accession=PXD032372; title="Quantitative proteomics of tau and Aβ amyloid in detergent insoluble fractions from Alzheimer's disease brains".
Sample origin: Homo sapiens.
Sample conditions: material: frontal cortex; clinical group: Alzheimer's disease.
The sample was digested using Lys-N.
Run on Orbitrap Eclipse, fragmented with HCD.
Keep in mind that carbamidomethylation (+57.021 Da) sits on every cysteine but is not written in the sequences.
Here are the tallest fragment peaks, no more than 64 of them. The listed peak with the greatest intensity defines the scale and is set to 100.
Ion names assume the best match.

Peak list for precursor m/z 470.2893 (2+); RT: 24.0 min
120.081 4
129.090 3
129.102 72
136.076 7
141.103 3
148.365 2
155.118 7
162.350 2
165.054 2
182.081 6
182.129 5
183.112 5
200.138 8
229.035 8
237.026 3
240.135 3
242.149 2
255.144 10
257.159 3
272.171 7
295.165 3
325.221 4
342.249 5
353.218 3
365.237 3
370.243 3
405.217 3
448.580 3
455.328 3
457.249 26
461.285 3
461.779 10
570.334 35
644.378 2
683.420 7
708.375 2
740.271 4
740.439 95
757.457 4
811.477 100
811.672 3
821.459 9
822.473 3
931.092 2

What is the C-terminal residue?
The residue is arginine (R).

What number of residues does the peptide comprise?
The peptide has 9 residues.

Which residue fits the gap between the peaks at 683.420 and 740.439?
The gap is 57.019, which matches glycine (G), residue mass 57.021.

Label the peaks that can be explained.
y2 (272.171), y4 (457.249), y5 (570.334), y6 (683.420), y7 (740.439), y8 (811.477), b2 (200.138), b3 (257.159), b4 (370.243), y2-NH3 (255.144), b2-H2O (182.129), b2-NH3 (183.112), b3-NH3 (240.135), b4-NH3 (353.218), a4 (342.249), parent-H2O^2 (461.285), parent-NH3^2 (461.779), int AGL (242.149)

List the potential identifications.
KAGLLGQPR
Confidence: confident, 99%

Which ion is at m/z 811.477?
What appears at m/z 811.477 is y8, namely the last 8 residues (AGLLGQPR), charge 1+.